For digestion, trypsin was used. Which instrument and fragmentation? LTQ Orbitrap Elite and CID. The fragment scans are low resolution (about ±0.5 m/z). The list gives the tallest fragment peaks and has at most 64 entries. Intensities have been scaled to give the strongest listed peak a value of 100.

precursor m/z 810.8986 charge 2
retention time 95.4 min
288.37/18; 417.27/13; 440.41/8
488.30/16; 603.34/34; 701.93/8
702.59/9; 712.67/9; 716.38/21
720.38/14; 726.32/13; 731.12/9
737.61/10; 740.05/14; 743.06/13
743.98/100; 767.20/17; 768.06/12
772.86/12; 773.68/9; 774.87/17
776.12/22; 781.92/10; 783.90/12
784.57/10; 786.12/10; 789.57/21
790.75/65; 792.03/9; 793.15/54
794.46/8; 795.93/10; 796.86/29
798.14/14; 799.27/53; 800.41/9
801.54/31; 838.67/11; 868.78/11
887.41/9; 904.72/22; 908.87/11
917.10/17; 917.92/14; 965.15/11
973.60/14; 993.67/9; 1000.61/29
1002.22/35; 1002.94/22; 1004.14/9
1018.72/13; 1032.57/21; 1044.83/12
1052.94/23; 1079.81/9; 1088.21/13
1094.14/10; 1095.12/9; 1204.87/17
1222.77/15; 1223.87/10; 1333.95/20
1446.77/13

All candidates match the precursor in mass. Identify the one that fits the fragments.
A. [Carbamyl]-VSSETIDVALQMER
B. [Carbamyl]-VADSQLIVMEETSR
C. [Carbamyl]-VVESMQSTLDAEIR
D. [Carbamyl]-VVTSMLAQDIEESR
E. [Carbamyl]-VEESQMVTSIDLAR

Answer: C

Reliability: probable, 85%
Peak assignments:
- 288.37: y2
- 417.27: y3
- 440.41: b4-H2O
- 488.30: y4
- 603.34: y5
- 716.38: y6
- 740.05: y13++
- 801.54: precursor-H2O++
- 887.41: b8-H2O or y8-NH3
- 904.72: y8
- 1000.61: b9-H2O
- 1018.72: b9
- 1032.57: y9
- 1446.77: b13